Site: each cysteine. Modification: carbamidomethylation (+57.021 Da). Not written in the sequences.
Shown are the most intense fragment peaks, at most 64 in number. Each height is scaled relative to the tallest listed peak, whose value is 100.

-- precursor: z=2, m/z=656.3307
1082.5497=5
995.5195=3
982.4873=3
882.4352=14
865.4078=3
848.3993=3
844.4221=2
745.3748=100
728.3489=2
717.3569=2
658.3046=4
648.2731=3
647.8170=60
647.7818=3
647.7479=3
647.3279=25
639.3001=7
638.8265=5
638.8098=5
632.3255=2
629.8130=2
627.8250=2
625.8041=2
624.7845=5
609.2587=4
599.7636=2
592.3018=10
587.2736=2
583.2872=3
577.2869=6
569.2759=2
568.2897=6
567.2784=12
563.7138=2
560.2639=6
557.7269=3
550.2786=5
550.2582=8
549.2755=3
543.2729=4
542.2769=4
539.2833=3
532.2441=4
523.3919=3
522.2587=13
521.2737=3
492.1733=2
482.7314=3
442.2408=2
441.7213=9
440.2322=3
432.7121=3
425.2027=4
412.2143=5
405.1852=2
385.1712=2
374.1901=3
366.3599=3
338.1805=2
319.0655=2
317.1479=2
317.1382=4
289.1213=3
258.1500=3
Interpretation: QTSLHPAHQHR (99%)
Modifications: none | Elemental formula: C55H86N22O16 | Mass error: -9.4 ppm | Share of listed intensity explained: 65% | Bonds covered: 8 of 10 | Peptide ends: one end was not made by the enzyme | Order not fixed by the main ion series: P6-A7, Q9-H10
Fragment annotation: {"338.1805": "int SLH", "412.2143": "b4-H2O", "440.2322": "y3", "441.7213": "y7 2+", "549.2755": "b5-H2O", "550.2582": "b5-NH3", "560.2639": "y4-NH3", "567.2784": "b5", "569.2759": "b10 2+", "577.2869": "y4", "592.3018": "y10 2+", "647.3279": "p-H2O 2+", "647.8170": "p-NH3 2+", "717.3569": "b7-H2O", "728.3489": "y6-NH3", "745.3748": "y6", "865.4078": "y7-NH3", "882.4352": "y7", "995.5195": "y8", "1082.5497": "y9"}

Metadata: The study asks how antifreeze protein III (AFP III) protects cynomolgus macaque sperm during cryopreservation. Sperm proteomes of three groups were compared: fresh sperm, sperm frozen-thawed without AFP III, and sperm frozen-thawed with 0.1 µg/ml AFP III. Sample conditions: organism: Macaca fascicularis; material: sperm. The digestion used trypsin. For these measurements the instrument was timsTOF Pro.